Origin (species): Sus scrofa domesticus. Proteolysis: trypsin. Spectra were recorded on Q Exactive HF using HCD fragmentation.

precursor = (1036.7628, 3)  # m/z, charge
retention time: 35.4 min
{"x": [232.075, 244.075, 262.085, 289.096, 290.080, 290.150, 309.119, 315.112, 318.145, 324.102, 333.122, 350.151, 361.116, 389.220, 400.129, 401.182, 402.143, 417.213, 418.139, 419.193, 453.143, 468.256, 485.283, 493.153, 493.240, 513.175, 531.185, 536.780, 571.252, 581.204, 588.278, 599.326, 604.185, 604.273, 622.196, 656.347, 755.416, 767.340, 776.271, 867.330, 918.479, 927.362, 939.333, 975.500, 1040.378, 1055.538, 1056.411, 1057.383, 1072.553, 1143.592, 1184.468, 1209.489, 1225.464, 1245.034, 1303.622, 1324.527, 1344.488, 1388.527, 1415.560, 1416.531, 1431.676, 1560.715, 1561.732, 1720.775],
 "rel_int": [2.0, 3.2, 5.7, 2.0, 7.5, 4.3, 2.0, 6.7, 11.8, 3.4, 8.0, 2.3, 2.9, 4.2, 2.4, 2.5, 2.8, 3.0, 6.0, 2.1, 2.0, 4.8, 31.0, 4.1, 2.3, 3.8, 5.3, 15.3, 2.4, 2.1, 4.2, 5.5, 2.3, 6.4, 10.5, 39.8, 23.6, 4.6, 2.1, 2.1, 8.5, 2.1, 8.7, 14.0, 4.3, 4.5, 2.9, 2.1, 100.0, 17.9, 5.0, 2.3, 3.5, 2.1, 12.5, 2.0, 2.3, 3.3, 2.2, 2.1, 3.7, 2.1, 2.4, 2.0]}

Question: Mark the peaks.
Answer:
  485.283 y4
  599.326 y5 +N
  656.347 y6 +G
  755.416 y7 +V
  918.479 y8 +Y
  975.500 y9 +G
  1072.553 y10 +P
  536.780 y10(2+)
  1143.592 y11 +A
  1303.622 y12 +C(+57.02)
  1431.676 y13 +Q
  1560.715 y14 +E
  262.085 b2 +C(+57.02)T
  333.122 b3 +A
  493.153 b4 +C(+57.02)
  622.196 b5 +E
  776.271 b7 +PG
  939.333 b8 +Y
  1040.378 b9 +T
  1225.464 b11 +GQ
  1388.527 b12 +Y
  468.256 y4-NH3
  244.075 b2-H2O
  315.112 b3-H2O
  604.185 b5-H2O
  232.075 internal AC(+57.02)
  289.096 internal QC(+57.02)
  290.080 internal C(+57.02)E
  318.145 internal PGY
  324.102 internal YC(+57.02)
  361.116 internal AC(+57.02)E
  400.129 internal C(+57.02)EQ-H2O
  417.213 internal PGYV
  418.139 internal C(+57.02)EQ
  419.193 internal PGYT
  453.143 internal YC(+57.02)E
  581.204 internal QYC(+57.02)E
  588.278 internal PGYVGN
  604.273 internal PGYTGQ

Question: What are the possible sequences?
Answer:
#1 C(+57.02)TAC(+57.02)EPGYTGQYC(+57.02)EQC(+57.02)APGYVGNPNVR | 0.99

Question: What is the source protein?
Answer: Basement membrane-specific heparan sulfate proteoglycan core protein (A0A481BCW8), residues 1642 to 1668 (other genes whose proteins hold it: 14).

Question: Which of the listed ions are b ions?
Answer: b2, b3, b4, b5, b7, b8, b9, b11 and b12.

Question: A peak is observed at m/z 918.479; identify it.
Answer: At m/z 918.479 the ion is y8, which denotes the last 8 residues (YVGNPNVR), charge 1+.

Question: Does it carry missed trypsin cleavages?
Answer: None were missed.